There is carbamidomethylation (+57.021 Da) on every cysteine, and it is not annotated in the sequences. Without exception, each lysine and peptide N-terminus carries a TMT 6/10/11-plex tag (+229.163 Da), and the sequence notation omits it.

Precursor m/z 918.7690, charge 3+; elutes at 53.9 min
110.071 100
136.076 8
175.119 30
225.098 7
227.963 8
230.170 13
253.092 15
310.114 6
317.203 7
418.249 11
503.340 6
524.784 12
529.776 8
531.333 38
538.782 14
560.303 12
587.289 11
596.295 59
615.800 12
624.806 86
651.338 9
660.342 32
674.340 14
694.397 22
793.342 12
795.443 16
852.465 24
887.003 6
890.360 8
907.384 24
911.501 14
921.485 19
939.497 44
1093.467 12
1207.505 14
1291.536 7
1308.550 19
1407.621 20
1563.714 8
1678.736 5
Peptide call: STIYTGSHDGVVTNWNSGSGTNDR (confident, 99%)
Chemical formula: C112[13C]4H177N34[15N]O43; Calculated monoisotopic mass: 2753.2844 Da; Matched intensity: 90%; Backbone bonds with an ion: 17 of 23; Precursor neutral mass: 2753.285 Da; Order not fixed by the main ion series: S17-D23
Annotated peaks:
| m/z | ion |
|---|---|
| 110.071 | imm(H) |
| 136.076 | imm(Y) |
| 175.119 | y1 |
| 225.098 | SH internal |
| 230.170 | whole tag |
| 253.092 | HD internal |
| 310.114 | HDG internal |
| 317.203 | b1 |
| 418.249 | b2 |
| 503.340 | a3 |
| 529.776 | b8-H2O^2 |
| 531.333 | b3 |
| 538.782 | b8^2 |
| 587.289 | b9-H2O^2 |
| 596.295 | b9^2 |
| 615.800 | b10-H2O^2 |
| 624.806 | b10^2 |
| 674.340 | b11^2 |
| 694.397 | b4 |
| 793.342 | y8 |
| 795.443 | b5 |
| 852.465 | b6 |
| 890.360 | y9-NH3 |
| 907.384 | y9 |
| 911.501 | a7 |
| 921.485 | b7-H2O |
| 939.497 | b7 |
| 1093.467 | y10 |
| 1207.505 | y11 |
| 1291.536 | y12-NH3 |
| 1308.550 | y12 |
| 1407.621 | y13 |
| 1563.714 | y15 |
| 1678.736 | y16 |

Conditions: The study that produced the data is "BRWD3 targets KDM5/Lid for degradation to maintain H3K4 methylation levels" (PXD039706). Sample: Drosophila melanogaster. Experimental condition: material: embryos; time: 18-24 h after egg laying; extract: anti-HA immunoprecipitation; mixed conditions: BRWD3-HA IP and Oregon-R control IP, 3 replicates each. enzyme=trypsin. MS instrument: Orbitrap Fusion | fragmentation: HCD.